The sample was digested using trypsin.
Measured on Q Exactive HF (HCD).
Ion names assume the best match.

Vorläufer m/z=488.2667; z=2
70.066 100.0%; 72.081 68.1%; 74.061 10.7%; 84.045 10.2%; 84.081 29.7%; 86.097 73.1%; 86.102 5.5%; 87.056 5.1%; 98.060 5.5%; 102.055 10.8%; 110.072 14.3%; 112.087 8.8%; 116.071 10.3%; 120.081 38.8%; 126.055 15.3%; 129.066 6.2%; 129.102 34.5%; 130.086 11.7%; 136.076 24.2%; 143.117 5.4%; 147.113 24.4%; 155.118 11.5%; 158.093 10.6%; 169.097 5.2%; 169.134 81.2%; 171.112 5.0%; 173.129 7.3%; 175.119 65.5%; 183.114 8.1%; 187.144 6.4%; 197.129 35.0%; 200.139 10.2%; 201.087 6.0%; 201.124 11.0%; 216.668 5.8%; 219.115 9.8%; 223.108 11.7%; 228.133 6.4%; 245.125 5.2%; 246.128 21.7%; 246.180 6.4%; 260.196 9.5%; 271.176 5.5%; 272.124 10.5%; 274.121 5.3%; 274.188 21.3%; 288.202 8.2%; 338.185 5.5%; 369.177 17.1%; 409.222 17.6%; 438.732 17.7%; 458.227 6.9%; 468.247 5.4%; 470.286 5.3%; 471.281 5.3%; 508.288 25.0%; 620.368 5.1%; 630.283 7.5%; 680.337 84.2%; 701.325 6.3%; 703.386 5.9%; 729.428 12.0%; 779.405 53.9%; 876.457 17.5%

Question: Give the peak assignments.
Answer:
175.12 → y1 +R
338.19 → y2 +Y
409.22 → y3 +A
508.29 → y4 +V
680.34 → y5 +D[Carbamidomethyl]
779.41 → y6 +V
876.46 → y7 +P
438.73 → y7^2
197.13 → b2 +VP
468.25 → b4 +VD[Carbamidomethyl]
158.09 → y1-NH3
169.13 → a2
143.12 → int VA-CO
171.11 → int VA
272.12 → int VD[Carbamidomethyl]
369.18 → int PVD[Carbamidomethyl]
70.07 → imm. P
72.08 → imm. V
112.09 → imm. R-NH3
136.08 → imm. Y

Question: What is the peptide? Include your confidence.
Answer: VPVD[Carbamidomethyl]VAYR
Confidence: fairly confident
Close rivals: none close